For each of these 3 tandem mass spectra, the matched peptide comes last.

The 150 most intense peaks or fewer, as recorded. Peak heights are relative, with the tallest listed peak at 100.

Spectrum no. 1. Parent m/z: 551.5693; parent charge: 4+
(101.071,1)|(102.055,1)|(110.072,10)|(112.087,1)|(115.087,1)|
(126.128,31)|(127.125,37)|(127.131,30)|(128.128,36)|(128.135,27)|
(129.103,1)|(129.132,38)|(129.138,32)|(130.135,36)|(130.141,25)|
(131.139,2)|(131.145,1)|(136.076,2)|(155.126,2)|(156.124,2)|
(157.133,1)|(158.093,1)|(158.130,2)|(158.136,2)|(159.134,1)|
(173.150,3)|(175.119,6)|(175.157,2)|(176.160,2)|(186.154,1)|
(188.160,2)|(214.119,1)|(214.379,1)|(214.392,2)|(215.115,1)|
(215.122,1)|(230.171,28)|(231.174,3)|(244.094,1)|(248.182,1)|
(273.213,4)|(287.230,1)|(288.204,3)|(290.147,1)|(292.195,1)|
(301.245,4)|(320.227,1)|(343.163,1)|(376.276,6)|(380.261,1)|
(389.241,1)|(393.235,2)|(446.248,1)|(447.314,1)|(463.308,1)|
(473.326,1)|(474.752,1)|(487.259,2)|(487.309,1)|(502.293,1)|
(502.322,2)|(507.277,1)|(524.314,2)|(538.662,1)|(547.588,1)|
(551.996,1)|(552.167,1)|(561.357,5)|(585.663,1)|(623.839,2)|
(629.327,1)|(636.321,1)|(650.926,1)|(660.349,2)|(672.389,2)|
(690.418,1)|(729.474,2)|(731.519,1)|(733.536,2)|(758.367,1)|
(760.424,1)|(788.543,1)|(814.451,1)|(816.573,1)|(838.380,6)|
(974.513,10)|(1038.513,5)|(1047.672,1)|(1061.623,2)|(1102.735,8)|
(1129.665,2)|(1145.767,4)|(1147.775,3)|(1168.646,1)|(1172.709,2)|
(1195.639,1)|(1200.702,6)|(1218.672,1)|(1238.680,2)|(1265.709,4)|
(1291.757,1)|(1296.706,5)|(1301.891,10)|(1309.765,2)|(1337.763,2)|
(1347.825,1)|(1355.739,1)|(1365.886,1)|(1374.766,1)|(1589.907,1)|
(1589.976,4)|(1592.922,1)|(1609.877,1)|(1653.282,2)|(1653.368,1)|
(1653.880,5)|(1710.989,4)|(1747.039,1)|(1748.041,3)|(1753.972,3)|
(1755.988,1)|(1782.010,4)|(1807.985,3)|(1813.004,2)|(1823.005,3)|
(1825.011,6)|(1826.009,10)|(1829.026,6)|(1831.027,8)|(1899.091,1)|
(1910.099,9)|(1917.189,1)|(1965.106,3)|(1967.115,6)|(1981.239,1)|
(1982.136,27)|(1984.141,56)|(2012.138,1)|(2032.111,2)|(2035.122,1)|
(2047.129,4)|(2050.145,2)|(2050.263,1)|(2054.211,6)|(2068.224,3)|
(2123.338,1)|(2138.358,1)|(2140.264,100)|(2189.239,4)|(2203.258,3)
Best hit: (tmt)-YNESDK(tmt)QM(ox)K(tmt)K(tmt), probability 90%
Annotated peaks: 129.13 = reporter ion, 127.13 = reporter ion, 128.13 = reporter ion, 130.14 = reporter ion, 129.14 = reporter ion, 126.13 = reporter ion, 127.13 = reporter ion, 230.17 = whole tag, 128.14 = reporter ion, 130.14 = reporter ion, 1301.89 = y5-CH4SO+, 838.38 = b5+, 376.28 = y1+, 2203.26 = p+, 231.17 = whole tag M+1, 131.14 = reporter ion, 733.54 = y2+, 393.24 = b1+, 136.08 = imm(Y), 636.32 = b3+, 1195.64 = b6+, 101.07 = imm(Q), 102.06 = imm(E), 1747.04 = y9-CH4SO+, 507.28 = b2+, 1365.89 = y5+, 131.15 = reporter ion, 816.57 = y3-CH4SO+

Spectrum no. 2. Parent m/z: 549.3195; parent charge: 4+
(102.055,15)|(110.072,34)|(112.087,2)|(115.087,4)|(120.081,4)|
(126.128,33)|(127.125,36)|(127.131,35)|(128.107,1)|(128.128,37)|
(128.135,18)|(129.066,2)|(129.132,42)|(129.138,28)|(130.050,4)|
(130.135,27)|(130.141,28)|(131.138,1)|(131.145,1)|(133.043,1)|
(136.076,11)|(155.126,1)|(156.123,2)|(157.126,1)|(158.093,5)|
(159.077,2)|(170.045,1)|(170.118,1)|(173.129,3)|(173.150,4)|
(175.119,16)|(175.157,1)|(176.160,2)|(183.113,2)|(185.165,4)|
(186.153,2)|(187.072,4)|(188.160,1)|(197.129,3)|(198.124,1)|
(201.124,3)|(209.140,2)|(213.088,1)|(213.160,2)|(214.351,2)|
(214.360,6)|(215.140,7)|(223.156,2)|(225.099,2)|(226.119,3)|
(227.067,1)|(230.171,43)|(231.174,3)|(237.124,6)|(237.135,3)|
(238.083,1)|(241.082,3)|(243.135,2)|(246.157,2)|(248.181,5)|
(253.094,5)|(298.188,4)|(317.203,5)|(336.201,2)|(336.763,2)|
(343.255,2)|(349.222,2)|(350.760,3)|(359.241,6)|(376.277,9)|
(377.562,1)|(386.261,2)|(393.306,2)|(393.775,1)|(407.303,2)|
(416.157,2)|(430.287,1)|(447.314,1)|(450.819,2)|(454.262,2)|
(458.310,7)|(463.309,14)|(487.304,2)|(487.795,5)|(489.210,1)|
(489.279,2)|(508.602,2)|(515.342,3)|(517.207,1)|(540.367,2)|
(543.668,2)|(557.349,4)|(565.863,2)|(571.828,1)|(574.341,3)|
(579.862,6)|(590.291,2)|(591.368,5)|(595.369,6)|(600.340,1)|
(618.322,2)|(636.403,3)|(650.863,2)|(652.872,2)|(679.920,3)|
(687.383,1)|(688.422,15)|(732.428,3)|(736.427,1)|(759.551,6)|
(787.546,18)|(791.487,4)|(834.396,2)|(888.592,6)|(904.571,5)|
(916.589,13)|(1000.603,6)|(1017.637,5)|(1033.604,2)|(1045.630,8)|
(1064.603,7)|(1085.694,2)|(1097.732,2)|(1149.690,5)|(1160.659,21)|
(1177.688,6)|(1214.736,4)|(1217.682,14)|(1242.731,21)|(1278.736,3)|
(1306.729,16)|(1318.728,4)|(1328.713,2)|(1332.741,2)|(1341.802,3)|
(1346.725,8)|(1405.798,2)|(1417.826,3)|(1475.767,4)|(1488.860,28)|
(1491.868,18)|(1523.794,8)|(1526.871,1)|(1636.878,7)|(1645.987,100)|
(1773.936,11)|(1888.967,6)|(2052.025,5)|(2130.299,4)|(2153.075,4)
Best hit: (tmt)-M(ox)GK(tmt)LC(cam)IEVTPQSK(tmt), probability 99%
Annotated peaks: 230.17 = whole tag, 129.13 = reporter ion, 128.13 = reporter ion, 127.13 = reporter ion, 127.13 = reporter ion, 126.13 = reporter ion, 129.14 = reporter ion, 130.14 = reporter ion, 130.14 = reporter ion, 1242.73 = b7-CH4SO+, 1160.66 = b6-NH3+, 128.14 = reporter ion, 1306.73 = b7+, 688.42 = y4+, 102.06 = imm(E), 463.31 = y2+, 376.28 = y1+, 1064.60 = b5+, 1000.60 = b5-CH4SO+, 1177.69 = b6+, 904.57 = b4+, 591.37 = y3+, 1149.69 = a6+, 791.49 = b3+, 1341.80 = b8-CH4SO+, 574.34 = y3-NH3+, 231.17 = whole tag M+1, 1278.74 = a7+, 336.20 = y4-NH3++, 1405.80 = b8+, 223.16 = y2-H2O++, 131.15 = reporter ion, 131.14 = reporter ion, 133.04 = imm(C(cam))

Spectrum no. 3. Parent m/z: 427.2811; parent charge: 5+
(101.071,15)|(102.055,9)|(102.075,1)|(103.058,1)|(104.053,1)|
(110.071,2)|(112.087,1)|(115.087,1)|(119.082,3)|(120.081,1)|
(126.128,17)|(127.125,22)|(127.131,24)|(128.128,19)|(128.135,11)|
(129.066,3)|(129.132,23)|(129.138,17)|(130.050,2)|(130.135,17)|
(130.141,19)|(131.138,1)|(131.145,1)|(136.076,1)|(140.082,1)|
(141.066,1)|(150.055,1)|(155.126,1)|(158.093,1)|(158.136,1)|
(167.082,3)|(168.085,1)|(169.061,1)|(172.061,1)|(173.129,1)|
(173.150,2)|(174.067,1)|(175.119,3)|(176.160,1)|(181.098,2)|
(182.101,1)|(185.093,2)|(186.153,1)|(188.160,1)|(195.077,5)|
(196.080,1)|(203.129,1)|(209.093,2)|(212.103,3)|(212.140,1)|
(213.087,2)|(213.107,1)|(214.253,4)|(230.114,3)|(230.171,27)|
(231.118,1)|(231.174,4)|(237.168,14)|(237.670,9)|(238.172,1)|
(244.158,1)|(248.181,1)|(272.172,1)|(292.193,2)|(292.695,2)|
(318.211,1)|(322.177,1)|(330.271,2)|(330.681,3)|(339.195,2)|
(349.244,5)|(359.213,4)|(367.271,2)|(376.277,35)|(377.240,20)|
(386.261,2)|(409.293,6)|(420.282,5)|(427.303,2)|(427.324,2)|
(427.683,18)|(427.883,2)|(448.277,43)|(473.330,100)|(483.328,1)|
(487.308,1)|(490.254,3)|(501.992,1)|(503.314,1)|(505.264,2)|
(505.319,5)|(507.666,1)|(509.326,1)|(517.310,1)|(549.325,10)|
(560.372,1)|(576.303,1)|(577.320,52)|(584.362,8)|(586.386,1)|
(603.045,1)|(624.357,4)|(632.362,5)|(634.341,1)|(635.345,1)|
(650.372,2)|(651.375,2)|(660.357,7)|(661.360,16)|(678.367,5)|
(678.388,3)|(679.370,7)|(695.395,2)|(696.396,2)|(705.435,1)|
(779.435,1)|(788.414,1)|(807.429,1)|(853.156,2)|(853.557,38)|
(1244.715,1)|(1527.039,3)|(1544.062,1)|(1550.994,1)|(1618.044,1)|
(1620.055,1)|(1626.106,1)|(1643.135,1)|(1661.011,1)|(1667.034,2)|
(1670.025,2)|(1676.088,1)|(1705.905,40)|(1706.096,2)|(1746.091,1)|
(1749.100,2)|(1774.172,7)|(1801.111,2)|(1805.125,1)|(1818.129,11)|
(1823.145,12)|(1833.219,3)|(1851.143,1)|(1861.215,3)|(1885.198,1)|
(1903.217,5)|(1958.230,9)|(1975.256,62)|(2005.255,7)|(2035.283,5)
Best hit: (tmt)-EMVSK(tmt)LK(tmt)K(tmt)PR, probability 90%
Annotated peaks: 230.17 = whole tag, 127.13 = reporter ion, 129.13 = reporter ion, 127.13 = reporter ion, 128.13 = reporter ion, 130.14 = reporter ion, 130.14 = reporter ion, 126.13 = reporter ion, 129.14 = reporter ion, 128.14 = reporter ion, 102.06 = imm(E), 1774.17 = y9+, 359.21 = b1+, 231.17 = whole tag M+1, 1527.04 = y7-NH3+, 175.12 = y1+, 1833.22 = a8+, 490.25 = b2+, 1861.22 = b8+, 272.17 = y2+, 131.14 = reporter ion, 1626.11 = y8-NH3+, 1544.06 = y7+, 131.15 = reporter ion, 112.09 = imm(R-NH3), 517.31 = b5++, 104.05 = imm(M), 501.99 = b7+++, 1643.14 = y8+, 103.06 = imm(E) M+1, 158.09 = y1-NH3+

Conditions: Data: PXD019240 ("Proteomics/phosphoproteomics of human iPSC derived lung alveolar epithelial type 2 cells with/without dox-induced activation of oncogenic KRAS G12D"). Sample: Homo sapiens. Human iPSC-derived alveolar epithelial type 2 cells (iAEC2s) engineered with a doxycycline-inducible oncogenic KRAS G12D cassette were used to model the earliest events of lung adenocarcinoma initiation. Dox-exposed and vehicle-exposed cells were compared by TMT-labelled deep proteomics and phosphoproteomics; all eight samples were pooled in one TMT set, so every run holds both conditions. Digestion enzyme: trypsin. Measured on Q Exactive HF-X. The software merged each recognised isotope cluster into one peak at charge 1.